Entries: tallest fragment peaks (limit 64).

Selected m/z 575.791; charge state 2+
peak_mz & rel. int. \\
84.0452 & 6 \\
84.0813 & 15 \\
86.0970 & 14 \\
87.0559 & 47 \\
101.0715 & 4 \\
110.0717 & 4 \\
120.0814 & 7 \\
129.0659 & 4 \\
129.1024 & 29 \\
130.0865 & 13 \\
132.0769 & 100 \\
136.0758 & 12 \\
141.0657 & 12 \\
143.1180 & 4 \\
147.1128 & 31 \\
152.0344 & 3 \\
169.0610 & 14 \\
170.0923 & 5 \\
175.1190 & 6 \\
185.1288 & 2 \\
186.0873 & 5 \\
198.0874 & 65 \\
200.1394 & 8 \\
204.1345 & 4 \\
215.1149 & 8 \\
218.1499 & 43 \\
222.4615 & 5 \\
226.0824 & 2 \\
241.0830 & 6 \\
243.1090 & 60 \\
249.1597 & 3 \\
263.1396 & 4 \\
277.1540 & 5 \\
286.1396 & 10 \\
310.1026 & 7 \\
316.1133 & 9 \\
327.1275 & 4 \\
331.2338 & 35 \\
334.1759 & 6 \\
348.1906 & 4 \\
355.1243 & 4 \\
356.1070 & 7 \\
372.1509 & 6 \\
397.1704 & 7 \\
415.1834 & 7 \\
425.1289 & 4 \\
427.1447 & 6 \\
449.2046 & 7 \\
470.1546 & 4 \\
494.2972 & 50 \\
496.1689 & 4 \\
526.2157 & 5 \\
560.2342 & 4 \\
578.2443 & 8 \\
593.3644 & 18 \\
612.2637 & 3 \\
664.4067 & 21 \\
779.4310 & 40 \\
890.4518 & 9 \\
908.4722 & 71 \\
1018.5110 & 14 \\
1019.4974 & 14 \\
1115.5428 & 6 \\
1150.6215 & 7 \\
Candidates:
1. (cam)-GQEDAVYLAK (moderate)
Ion assignments:
* 84.0452 = immonium E-H2O
* 84.0813 = immonium K-NH3
* 86.0970 = immonium L/I
* 87.0559 = a1
* 101.0715 = immonium Q
* 129.1024 = y1-H2O
* 130.0865 = y1-NH3
* 136.0758 = immonium Y
* 147.1128 = y1
* 185.1288 = internal LA
* 200.1394 = y2-H2O
* 215.1149 = a2
* 218.1499 = y2
* 226.0824 = b2-NH3
* 243.1090 = b2
* 249.1597 = internal YL-CO
* 263.1396 = internal VY
* 277.1540 = internal YL
* 286.1396 = internal DAV
* 316.1133 = internal EDA
* 331.2338 = y3
* 334.1759 = internal AVY
* 348.1906 = internal YLA
* 355.1243 = b3-NH3
* 372.1509 = b3
* 415.1834 = internal EDAV
* 449.2046 = internal DAVY
* 470.1546 = b4-NH3
* 494.2972 = y4
* 593.3644 = y5
* 664.4067 = y6
* 779.4310 = y7
* 908.4722 = y8
* 1018.5110 = y9-H2O
* 1019.4974 = y9-NH3

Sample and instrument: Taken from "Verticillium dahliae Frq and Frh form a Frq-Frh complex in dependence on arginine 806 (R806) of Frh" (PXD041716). This one is from Verticillium dahliae JR2. Recorded for this sample: strain: JR2; material: mycelium; medium: simulated xylem medium; time: 2 days; extract: GFP pull-down eluate. The protease here was trypsin. Tandem mass spectra were obtained on Q Exactive HF. Where isotope peaks gave a fragment's charge, it was converted to its singly charged m/z.